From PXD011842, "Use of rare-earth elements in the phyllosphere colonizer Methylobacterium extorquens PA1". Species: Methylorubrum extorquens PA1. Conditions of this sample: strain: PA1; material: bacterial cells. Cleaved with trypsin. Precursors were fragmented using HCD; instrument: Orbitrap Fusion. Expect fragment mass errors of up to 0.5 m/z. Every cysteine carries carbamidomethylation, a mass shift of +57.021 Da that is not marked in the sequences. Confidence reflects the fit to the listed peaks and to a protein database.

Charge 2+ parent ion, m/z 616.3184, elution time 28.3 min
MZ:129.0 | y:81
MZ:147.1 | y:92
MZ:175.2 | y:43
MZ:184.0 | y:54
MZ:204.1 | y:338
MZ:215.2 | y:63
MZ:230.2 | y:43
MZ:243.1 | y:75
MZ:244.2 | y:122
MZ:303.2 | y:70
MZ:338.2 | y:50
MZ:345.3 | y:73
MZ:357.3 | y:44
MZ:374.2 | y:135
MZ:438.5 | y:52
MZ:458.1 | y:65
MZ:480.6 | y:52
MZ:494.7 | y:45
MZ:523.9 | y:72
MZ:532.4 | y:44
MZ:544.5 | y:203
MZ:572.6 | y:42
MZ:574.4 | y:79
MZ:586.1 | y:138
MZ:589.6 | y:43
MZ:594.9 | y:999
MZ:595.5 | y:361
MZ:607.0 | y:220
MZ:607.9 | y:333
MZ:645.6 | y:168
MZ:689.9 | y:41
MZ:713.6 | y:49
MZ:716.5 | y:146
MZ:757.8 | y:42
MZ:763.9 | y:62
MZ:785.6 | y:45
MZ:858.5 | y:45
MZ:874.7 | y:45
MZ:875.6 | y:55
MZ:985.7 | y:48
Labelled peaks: 204.1 is y2 | 544.5 is y12^2+ | 645.6 is y7 | 716.5 is y8 | 374.2 is y4 | 147.1 is y1 | 129.0 is y1-18 | 574.4 is y6 | 303.2 is y3 | 184.0 is b2-18 | 858.5 is b9 | 357.3 is y4-17
What it could be:
* (carb)-TGADKAAAEAVGK, 85%
Formula: C50H86N16O20; Mass error: +1.5 ppm; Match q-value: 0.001; From protein: Large ribosomal subunit protein uL18 (rplR, A9W4S4); Position in protein: 67-79; Organism: Methylorubrum extorquens; Precursor neutral mass: 1230.622 Da; Order taken from the database: G2-K5, A8-E9